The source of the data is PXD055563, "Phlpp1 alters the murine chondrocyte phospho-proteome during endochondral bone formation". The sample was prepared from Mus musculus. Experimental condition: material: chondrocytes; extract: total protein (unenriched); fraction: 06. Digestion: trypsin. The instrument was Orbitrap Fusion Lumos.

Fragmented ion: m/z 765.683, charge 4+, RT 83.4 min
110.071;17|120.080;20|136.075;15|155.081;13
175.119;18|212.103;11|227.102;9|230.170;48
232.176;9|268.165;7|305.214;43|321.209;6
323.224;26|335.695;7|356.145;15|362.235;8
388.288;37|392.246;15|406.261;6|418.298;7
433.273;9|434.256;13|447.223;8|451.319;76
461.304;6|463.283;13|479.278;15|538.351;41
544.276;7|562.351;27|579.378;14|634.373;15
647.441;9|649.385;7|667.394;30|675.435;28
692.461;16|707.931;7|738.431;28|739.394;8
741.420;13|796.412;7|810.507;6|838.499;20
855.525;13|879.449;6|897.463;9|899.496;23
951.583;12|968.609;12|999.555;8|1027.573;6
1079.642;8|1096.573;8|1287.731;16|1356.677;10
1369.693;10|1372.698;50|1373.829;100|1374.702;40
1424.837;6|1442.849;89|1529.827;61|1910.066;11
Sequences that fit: {"[+304.2071]-SSPYGTLK[+304.2071]PEEISGPGLAESK[+304.2071]": "99%"}
PTMs: a TMTpro tag on the N-terminus, a TMTpro tag on K8 and a TMTpro tag on K21
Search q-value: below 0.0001
Protein's organism: Mus musculus
Observed mass: 3058.703 Da
Peak identities: 136.075 imm Y; 212.103 int. GPG; 268.165 int. PGL; 305.214 tag ion; 356.145 int. PEE; 392.246 b1; 451.319 y1; 479.278 b2; 538.351 y2; 647.441 int. TLK[+304.2071]; 649.385 y3-H2O; 667.394 y3; 738.431 y4; 739.394 b4; 796.412 b5; 879.449 b6-H2O; 897.463 b6; 899.496 b11++; 999.555 b13++; 1424.837 b8-H2O; 1442.849 b8